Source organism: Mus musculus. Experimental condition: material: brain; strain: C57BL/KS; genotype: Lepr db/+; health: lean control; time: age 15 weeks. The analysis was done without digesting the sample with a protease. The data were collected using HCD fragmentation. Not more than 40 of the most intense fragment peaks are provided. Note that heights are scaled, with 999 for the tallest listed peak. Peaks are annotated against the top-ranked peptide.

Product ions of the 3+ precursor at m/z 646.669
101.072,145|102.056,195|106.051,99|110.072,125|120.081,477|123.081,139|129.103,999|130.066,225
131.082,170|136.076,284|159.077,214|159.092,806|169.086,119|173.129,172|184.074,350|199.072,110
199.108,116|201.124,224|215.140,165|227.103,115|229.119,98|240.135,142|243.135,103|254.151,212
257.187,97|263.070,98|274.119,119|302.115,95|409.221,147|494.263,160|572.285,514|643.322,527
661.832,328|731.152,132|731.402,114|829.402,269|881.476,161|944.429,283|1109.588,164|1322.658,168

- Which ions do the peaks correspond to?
  409.221 -> y3, 572.285 -> y4, 643.322 -> y5, 829.402 -> y6, 944.429 -> y7, 1322.658 -> y11, 661.832 -> y11^2+, 159.077 -> b2, 881.476 -> b9, 1109.588 -> b11, 254.151 -> b3-H2O, 131.082 -> a2, 173.129 -> int SL-CO, 201.124 -> int SL, 229.119 -> int ID, 274.119 -> int DW-CO, 302.115 -> int DW, 494.263 -> int PPAID, 102.056 -> imm. E, 136.076 -> imm. Y, 159.092 -> imm. W

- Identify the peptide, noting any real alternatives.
  ASLSEKPPAIDWAYYRA 0.99

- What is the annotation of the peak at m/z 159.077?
  The peak at m/z 159.077 belongs to b2, i.e. the first 2 residues (AS), charge 1+.